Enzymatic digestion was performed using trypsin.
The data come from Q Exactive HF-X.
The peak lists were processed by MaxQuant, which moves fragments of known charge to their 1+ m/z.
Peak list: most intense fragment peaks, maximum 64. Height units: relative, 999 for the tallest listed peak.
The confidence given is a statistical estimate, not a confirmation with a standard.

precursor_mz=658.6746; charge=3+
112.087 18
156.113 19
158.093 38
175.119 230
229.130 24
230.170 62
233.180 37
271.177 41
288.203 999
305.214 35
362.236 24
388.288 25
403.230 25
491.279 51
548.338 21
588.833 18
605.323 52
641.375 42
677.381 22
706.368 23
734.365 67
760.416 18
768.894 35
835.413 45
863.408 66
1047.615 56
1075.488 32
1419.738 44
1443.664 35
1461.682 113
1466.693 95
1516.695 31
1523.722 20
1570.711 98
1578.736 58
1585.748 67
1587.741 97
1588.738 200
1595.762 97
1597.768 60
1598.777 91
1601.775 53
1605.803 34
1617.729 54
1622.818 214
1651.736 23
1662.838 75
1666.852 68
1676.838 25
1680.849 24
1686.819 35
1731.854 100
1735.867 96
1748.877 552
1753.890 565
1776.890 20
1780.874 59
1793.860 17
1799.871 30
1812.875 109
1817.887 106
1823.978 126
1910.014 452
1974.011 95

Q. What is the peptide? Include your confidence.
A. [+304.2071]-GENEEM[+15.9949]EK[+304.2071]DLR (confidence 99%)

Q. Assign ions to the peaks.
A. 175.119 -> y1; 288.203 -> y2; 403.230 -> y3; 362.236 -> b1; 491.279 -> b2; 605.323 -> b3; 734.365 -> b4; 863.408 -> b5; 1686.819 -> b9; 158.093 -> y1-NH3; 271.177 -> y2-NH3; 1047.615 -> y6-CH4SO; 1419.738 -> y9-CH4SO; 1595.762 -> y10-NH3; 1075.488 -> b7-CH4SO; 1622.818 -> b9-CH4SO; 706.368 -> a4; 835.413 -> a5; 1974.011 -> p; 677.381 -> int. EK[+304.2071]D; 112.087 -> imm R-NH3; 305.214 -> intact tag

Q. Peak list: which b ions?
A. b1, b2, b3, b4, b5 and b9.

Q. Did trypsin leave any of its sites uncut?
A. missed=1; after K8.

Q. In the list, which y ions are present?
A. y1, y2 and y3.

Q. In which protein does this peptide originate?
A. Laminin subunit alpha-2 (LAMA2, P24043), residues 1763 to 1773.